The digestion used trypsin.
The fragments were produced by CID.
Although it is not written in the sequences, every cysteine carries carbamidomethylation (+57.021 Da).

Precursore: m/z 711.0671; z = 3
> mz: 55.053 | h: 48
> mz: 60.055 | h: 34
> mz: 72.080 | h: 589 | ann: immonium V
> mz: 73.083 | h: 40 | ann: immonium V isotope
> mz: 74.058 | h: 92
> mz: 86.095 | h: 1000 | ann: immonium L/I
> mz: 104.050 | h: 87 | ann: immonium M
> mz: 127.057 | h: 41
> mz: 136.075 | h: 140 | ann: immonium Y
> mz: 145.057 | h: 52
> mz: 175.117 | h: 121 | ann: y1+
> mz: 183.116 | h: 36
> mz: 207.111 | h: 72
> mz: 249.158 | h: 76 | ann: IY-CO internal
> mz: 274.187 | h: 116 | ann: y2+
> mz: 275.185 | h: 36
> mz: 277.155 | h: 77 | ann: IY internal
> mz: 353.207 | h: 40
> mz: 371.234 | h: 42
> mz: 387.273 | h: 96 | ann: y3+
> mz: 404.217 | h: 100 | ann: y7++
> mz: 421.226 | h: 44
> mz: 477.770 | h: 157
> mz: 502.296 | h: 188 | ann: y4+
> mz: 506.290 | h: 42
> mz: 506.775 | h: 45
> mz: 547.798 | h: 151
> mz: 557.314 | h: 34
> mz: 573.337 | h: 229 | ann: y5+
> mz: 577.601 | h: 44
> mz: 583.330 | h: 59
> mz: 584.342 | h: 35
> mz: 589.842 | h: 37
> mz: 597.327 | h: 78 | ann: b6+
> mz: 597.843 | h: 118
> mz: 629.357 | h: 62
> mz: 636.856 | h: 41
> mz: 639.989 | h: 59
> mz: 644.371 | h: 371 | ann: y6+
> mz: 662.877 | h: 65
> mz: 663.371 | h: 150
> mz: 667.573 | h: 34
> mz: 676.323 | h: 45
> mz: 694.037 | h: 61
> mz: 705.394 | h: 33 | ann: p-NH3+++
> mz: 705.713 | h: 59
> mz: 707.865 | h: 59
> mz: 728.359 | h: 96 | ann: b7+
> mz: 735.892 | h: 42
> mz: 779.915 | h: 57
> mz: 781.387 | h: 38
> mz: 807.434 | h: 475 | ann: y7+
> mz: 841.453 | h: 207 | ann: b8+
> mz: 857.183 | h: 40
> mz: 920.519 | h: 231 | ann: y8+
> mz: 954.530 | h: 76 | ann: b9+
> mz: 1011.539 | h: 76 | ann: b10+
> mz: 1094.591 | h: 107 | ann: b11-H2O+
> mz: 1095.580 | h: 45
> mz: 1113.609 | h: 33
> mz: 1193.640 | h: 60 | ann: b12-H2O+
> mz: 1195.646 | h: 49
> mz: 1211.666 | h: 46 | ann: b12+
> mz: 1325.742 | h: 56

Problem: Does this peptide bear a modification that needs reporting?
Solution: No modification to report.

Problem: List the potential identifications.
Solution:
- LPGDTLMILGTVIYAADLVR [confident, 99%]

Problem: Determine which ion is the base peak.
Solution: m/z 86.095: immonium L/I, the immonium ion of leucine or isoleucine.

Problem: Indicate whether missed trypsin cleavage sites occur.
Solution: It has none.

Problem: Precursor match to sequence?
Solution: Theory gives m/z 711.0659; the error is then +1.7 ppm.